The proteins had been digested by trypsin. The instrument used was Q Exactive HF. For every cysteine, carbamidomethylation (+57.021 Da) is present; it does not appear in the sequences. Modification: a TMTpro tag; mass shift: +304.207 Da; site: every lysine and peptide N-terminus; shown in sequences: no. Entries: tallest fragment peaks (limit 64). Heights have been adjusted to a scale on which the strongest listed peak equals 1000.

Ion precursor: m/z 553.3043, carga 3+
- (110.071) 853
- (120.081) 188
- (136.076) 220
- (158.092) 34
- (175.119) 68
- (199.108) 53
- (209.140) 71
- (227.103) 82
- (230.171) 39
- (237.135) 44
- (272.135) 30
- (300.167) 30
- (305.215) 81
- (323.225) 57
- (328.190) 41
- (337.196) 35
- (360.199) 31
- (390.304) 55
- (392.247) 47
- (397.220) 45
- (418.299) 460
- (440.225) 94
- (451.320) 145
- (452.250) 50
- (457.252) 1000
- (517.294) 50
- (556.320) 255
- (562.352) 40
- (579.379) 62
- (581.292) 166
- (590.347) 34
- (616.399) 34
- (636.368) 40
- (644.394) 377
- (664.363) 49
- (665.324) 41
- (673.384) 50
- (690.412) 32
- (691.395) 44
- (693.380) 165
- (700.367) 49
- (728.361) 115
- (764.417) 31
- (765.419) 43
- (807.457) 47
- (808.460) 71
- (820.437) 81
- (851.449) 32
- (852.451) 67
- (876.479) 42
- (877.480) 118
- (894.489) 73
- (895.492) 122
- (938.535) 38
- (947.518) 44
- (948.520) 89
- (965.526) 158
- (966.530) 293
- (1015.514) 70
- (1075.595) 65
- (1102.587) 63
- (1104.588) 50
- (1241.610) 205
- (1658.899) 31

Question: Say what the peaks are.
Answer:
mz,ion
175.119,y1 +R
360.199,y4 +AGG
457.252,y5 +P
556.320,y6 +V
693.380,y7 +H
764.417,y8 +A
851.449,y9 +S
418.299,b1 +L
644.394,b3 +PE
807.457,b4 +Y
894.489,b5 +S
965.526,b6 +A
1102.587,b7 +H
158.092,y1-NH3
272.135,y3-NH3
440.225,y5-NH3
876.479,b5-H2O
947.518,b6-H2O
390.304,a1
616.399,a3
199.108,int PE-CO
209.140,int HV-CO
227.103,int PE
237.135,int HV
110.071,immonium H
136.076,immonium Y
305.215,tag ion

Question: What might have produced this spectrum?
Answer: LPEYSAHVPAGGR, 99%

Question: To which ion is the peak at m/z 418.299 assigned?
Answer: m/z 418.299 is identified as b1, representing the first residue (L), charge 1+.

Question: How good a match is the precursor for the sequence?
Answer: Computed m/z 553.3042, giving +0.1 ppm error.